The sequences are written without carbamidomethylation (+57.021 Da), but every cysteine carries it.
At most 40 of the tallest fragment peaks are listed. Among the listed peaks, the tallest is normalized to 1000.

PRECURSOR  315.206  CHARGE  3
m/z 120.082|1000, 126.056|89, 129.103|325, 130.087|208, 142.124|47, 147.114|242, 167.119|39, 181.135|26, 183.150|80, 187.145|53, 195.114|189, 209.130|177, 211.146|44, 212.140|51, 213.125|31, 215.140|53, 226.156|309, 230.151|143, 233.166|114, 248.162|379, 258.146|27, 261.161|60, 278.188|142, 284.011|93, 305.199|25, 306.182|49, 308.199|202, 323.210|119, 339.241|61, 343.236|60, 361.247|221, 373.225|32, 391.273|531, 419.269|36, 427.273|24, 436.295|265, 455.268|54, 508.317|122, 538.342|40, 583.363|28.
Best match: KPPLFLTK
Match confidence: 99%
Explained intensity: 79%
Bonds covered: 6 of 7
Measured neutral mass: 942.596 Da
Order not shown by the fragments: K1-P2
Assignments:
147.114,y1 +K
248.162,y2 +T
361.247,y3 +L
508.317,y4 +F
226.156,b2 +KP
323.210,b3 +P
436.295,b4 +L
583.363,b5 +F
129.103,y1-H2O
130.087,y1-NH3
230.151,y2-H2O
343.236,y3-H2O
209.130,b2-NH3
305.199,b3-H2O
306.182,b3-NH3
419.269,b4-NH3
167.119,int(PP-CO)
183.150,int(PL-CO)
187.145,int(LT-CO)
195.114,int(PP)
211.146,int(PL)
215.140,int(LT)
233.166,int(LF-CO)
261.161,int(LF)
308.199,int(PPL)
455.268,int(PPLF)
120.082,F immonium

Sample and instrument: Sample source (organism): Homo sapiens. Enzyme: trypsin. The technique used to fragment the peptides was HCD.